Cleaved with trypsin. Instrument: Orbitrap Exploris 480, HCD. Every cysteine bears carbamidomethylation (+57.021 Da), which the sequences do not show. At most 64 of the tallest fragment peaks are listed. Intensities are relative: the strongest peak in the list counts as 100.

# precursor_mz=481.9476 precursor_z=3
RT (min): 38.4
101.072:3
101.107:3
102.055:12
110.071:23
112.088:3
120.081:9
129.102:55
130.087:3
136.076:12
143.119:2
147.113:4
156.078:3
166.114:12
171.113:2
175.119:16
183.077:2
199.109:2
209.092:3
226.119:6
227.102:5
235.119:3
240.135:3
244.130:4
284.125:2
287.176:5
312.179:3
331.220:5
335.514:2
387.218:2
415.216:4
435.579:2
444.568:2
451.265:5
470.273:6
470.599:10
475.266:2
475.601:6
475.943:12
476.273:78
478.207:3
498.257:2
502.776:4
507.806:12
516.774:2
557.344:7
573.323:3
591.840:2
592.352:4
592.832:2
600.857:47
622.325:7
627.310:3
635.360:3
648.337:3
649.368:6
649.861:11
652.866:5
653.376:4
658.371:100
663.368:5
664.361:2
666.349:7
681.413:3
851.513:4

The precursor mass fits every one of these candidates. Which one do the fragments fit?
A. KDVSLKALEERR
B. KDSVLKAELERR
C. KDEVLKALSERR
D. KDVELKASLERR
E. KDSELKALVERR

The answer is KDSVLKAELERR, option B.

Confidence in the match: 99%
Identified fragments: 101.107 is a1; 102.055 is E immonium; 112.088 is R-NH3 immonium; 166.114 is y2(2+); 175.119 is y1; 226.119 is b2-H2O; 227.102 is b2-NH3; 244.130 is b2; 287.176 is y4(2+); 331.220 is y2; 387.218 is y6(2+); 415.216 is int(DSVL); 451.265 is y7(2+); 475.943 is parent-H2O(3+); 476.273 is parent-NH3(3+); 507.806 is y8(2+); 557.344 is y9(2+); 600.857 is y10(2+); 635.360 is b11(2+); 649.368 is y11-H2O(2+); 649.861 is y11-NH3(2+); 658.371 is y11(2+)